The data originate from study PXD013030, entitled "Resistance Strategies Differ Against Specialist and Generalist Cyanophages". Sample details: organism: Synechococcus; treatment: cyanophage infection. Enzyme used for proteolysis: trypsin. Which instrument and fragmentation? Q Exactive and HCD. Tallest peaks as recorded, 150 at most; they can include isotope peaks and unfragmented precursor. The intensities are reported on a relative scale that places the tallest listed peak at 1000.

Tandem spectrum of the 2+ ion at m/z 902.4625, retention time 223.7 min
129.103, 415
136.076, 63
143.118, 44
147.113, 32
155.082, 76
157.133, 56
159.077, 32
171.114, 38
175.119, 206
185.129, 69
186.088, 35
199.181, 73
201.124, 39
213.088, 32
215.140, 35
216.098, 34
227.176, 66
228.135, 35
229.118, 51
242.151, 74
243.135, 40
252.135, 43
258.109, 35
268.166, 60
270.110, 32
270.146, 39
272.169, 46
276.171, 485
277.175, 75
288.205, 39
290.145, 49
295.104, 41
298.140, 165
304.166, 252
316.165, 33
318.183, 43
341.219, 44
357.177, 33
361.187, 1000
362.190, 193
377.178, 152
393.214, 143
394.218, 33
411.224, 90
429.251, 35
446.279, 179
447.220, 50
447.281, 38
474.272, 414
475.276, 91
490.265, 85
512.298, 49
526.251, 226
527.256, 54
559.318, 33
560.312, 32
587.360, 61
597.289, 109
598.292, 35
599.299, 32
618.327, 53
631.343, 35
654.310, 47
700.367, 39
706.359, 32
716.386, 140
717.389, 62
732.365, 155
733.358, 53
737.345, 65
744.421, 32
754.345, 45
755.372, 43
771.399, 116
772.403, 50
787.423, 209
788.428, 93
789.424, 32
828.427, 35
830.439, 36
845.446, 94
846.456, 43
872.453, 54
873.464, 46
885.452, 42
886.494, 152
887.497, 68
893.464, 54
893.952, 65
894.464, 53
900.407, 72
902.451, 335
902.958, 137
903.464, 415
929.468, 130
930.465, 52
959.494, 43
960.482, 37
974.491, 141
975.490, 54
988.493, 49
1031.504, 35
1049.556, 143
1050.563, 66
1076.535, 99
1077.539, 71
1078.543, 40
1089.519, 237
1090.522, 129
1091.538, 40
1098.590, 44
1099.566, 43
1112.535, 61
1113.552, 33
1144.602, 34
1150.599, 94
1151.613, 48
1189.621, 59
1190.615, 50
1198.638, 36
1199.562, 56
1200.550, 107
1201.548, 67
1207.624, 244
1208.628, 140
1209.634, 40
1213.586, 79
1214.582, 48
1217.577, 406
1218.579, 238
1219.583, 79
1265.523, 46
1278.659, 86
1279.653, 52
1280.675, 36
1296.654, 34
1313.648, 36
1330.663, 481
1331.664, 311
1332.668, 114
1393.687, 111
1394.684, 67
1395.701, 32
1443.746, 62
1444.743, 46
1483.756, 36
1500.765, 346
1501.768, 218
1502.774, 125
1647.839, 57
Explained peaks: 129.103 a1 | 143.118 internal-GI-28 | 171.114 internal-GI | 175.119 y1 | 199.181 internal-II-28 | 201.124 internal-LS | 215.140 internal-EL-28 | 227.176 internal-II | 228.135 internal-LN | 242.151 internal-IQ | 243.135 internal-EL | 276.171 a2 | 277.175 a2 isotope | 290.145 y2 | 304.166 b2 | 318.183 internal-FGI | 357.177 internal-IQD | 361.187 b3 | 362.190 b3 isotope | 377.178 y3 | 446.279 a4 | 447.281 a4 isotope | 474.272 b4 | 475.276 b4 isotope | 490.265 y4 | 587.360 b5 | 618.327 y5 | 732.365 y6 | 828.427 y7-17 | 830.439 b7 | 845.446 y7 | 846.456 y7 isotope | 893.464 p-18(2+) | 893.952 p-17(2+) | 974.491 y8 | 975.490 y8 isotope | 1089.519 y9 | 1090.522 y9 isotope | 1199.562 y10-18 | 1200.550 y10-17 | 1201.548 y10-17 isotope | 1217.577 y10 | 1218.579 y10 isotope | 1219.583 y10 2nd isotope | 1296.654 b11-18 | 1330.663 y11 | 1331.664 y11 isotope | 1332.668 y11 2nd isotope | 1443.746 y12 | 1444.743 y12 isotope | 1500.765 y13 | 1501.768 y13 isotope | 1502.774 y13 2nd isotope | 1647.839 y14
Candidate: [Carbamidomethyl]-VFGIIQDELNQLSDR (highly likely)
Modifications: carbamidomethylation on the N-terminus
Calculated mass: 1802.9163 Da
Error: -3.2 ppm
Share of listed intensity explained: 54%
Backbone bonds with an ion: 14 of 14
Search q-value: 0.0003
Neutral mass: 1802.910 Da
Stretches of unproven order: none